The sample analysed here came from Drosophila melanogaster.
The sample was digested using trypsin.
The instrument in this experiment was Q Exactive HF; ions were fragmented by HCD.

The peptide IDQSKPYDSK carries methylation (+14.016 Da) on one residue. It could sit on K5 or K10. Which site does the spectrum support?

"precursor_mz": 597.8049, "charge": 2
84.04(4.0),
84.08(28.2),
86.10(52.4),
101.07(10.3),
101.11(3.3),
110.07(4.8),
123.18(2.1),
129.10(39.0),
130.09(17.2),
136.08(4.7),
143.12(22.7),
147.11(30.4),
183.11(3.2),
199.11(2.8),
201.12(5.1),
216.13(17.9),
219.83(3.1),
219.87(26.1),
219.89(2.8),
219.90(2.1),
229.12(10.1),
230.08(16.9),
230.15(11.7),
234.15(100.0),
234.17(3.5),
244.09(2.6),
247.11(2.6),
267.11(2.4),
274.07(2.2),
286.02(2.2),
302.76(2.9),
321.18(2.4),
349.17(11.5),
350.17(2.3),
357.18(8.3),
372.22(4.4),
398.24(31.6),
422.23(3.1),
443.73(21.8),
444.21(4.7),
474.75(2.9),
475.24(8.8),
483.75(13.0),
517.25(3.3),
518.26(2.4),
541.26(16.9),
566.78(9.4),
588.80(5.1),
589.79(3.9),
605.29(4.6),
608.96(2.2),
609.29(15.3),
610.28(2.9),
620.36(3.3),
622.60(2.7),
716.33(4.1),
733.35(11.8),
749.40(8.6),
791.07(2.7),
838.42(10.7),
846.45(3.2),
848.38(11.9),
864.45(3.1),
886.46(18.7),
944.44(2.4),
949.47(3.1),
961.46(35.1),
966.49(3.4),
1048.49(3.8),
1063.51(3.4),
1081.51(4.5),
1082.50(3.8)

Position of the modification: K5. Written out: IDQSK[+14.0157]PYDSK. The fragment evidence, y1 at 147.11, y2 at 234.15 and b8 at 961.46, agrees with K5 but not with K10.

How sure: good
Matched peaks: {"y1": 147.11, "y2": 234.15, "y3": 349.17, "y5": 609.29, "y7": 838.42, "y8": 966.49, "y8²⁺": 483.75, "y9": 1081.51, "y9²⁺": 541.26, "b2": 229.12, "b3": 357.18, "b4": 444.21, "b7": 846.45, "b8": 961.46, "b9": 1048.49, "y1-H2O": 129.10, "y1-NH3": 130.09, "y2-H2O": 216.13, "y8-NH3": 949.47, "y8-H2O²⁺": 474.75, "y8-NH3²⁺": 475.24, "y9-H2O": 1063.51, "b8-NH3": 944.44, "a2": 201.12, "precursor-H2O²⁺": 588.80, "int(SK[+14.0157])": 230.15, "int(DQ)": 244.09, "int(K[+14.0157]PYD)": 518.26, "Q-NH3 immonium": 84.04, "K-NH3 immonium": 84.08, "L/I immonium": 86.10, "Q immonium": 101.07, "K immonium": 101.11, "Y immonium": 136.08}